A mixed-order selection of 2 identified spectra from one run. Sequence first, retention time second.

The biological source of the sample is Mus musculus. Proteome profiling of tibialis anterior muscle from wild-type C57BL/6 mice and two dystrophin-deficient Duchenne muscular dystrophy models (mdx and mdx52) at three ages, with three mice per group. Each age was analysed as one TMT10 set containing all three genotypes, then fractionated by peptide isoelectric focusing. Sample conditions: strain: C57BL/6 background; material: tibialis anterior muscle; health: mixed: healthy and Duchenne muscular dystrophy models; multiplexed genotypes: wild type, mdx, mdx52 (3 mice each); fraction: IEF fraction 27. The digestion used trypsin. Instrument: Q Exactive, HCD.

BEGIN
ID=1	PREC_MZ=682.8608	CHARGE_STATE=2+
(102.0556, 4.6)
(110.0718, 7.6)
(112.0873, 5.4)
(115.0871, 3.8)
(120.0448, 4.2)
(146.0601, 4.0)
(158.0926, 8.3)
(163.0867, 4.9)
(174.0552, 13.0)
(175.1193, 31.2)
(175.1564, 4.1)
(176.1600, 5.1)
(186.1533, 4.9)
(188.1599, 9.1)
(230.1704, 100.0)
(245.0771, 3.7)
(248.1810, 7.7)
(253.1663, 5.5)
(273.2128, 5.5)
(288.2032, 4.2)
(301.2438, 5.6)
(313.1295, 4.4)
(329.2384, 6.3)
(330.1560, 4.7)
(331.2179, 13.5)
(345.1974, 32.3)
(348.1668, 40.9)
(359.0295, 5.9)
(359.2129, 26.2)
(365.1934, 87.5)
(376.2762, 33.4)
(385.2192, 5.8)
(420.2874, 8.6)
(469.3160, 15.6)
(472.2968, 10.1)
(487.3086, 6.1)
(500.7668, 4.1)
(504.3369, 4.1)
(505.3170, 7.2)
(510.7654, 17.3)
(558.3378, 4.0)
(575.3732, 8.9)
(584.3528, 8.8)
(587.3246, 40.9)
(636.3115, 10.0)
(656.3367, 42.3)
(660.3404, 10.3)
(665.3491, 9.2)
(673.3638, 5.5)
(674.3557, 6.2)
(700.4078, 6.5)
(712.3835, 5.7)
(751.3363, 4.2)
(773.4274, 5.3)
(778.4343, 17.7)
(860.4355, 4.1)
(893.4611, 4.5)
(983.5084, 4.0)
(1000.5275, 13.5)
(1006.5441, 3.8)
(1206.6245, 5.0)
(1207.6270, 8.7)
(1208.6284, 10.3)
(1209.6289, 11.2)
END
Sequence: [TMT6plex]-DLRDVGDW[Trp->Kynurenin]R 0.90
Annotated peaks:
- y1, 175.1193
- y2, 365.1934
- y5, 636.3115
- y6, 751.3363
- y8++, 510.7654
- b1, 345.1974
- b7, 1000.5275
- b7++, 500.7668
- y1-NH3, 158.0926
- y2-NH3, 348.1668
- b4-NH3, 712.3835
- b7-NH3, 983.5084
- internal LRD, 385.2192
- Imm-R-NH3, 112.0873
- cleaved tag, 230.1704
RT (min): 40.7

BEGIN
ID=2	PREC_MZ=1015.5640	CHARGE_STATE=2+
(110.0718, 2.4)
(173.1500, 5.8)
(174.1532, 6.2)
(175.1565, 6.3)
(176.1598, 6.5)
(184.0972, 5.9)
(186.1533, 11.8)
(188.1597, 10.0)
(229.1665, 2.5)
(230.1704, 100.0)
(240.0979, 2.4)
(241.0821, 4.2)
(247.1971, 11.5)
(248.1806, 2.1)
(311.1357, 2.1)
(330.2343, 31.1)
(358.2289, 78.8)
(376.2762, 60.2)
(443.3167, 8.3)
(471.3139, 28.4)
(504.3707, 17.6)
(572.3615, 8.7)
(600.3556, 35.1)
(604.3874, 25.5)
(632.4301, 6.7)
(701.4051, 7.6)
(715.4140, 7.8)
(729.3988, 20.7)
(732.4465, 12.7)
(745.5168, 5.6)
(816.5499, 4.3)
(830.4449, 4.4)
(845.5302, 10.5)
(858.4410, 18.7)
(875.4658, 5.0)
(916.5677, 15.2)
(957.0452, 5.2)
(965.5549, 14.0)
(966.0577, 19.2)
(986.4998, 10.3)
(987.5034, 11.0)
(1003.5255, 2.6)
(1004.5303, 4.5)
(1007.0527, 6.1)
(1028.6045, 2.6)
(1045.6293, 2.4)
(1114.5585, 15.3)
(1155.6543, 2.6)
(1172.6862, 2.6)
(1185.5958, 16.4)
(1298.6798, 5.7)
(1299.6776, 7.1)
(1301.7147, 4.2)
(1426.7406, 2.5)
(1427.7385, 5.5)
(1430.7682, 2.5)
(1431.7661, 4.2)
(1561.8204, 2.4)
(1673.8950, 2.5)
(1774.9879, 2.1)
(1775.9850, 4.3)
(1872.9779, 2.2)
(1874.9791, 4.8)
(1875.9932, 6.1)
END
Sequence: [TMT6plex]-QLEEEQQALQK[Succinyl]K[TMT6plex] 0.90
Annotated peaks:
- y1, 376.2762
- y2, 604.3874
- y3, 732.4465
- y4, 845.5302
- y5, 916.5677
- y7, 1172.6862
- y9, 1430.7682
- b1, 358.2289
- b2, 471.3139
- b3, 600.3556
- b4, 729.3988
- b5, 858.4410
- b6, 986.4998
- b7, 1114.5585
- b8, 1185.5958
- b9, 1298.6798
- b10, 1426.7406
- y3-NH3, 715.4140
- y7-NH3, 1155.6543
- a1, 330.2343
- a2, 443.3167
- a3, 572.3615
- a4, 701.4051
- a5, 830.4449
- p-NH3++, 1007.0527
- cleaved tag, 230.1704
- b6 M+1, 987.5034
- b9 M+1, 1299.6776
- y9 M+1, 1431.7661
RT (min): 38.9